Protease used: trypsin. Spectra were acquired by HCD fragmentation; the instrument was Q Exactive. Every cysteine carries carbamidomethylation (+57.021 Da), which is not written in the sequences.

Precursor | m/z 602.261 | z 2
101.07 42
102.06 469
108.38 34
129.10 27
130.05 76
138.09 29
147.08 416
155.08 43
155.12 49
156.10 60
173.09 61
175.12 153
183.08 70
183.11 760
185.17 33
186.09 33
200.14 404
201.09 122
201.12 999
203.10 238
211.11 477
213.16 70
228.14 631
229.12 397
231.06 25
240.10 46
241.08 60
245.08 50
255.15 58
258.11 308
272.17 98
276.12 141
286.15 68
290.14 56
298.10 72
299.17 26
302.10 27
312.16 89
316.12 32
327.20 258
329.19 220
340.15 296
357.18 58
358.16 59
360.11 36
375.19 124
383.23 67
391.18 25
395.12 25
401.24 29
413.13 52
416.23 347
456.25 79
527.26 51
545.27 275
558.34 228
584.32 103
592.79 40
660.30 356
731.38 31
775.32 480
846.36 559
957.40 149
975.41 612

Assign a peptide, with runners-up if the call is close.
EVEADDESGPR [secure]

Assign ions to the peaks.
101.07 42 ?
102.06 469 a1
108.38 34 ?
129.10 27 ?
130.05 76 ?
138.09 29 ?
147.08 416 ?
155.08 43 internal-GP
155.12 49 ?
156.10 60 ?
173.09 61 internal-EA-28
175.12 153 y1
183.08 70 internal-EA-18
183.11 760 ?
185.17 33 ?
186.09 33 ?
200.14 404 ?
201.09 122 internal-EA
201.12 999 a2
203.10 238 ?
211.11 477 b2-18
213.16 70 ?
228.14 631 ?
229.12 397 b2
231.06 25 internal-DD
240.10 46 ?
241.08 60 ?
245.08 50 internal-DE
255.15 58 y2-17
258.11 308 ?
272.17 98 y2
276.12 141 ?
286.15 68 ?
290.14 56 ?
298.10 72 internal-EAD-18
299.17 26 ?
302.10 27 internal-ADD
312.16 89 ?
316.12 32 internal-EAD
327.20 258 ?
329.19 220 y3
340.15 296 b3-18
357.18 58 ?
358.16 59 b3
360.11 36 internal-DDE
375.19 124 ?
383.23 67 ?
391.18 25 ?
395.12 25 ?
401.24 29 ?
413.13 52 ?
416.23 347 y4
456.25 79 ?
527.26 51 y5-18
545.27 275 y5
558.34 228 ?
584.32 103 ?
592.79 40 ?
660.30 356 y6
731.38 31 ?
775.32 480 y7
846.36 559 y8
957.40 149 y9-18
975.41 612 y9

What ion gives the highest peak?
m/z 201.12: a2, the first 2 residues (EV), charge 1+, minus CO.

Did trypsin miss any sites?
None present.

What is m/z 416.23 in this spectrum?
That's y4 at m/z 416.23, in other words the last 4 residues (SGPR), charge 1+.

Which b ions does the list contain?
b2 and b3.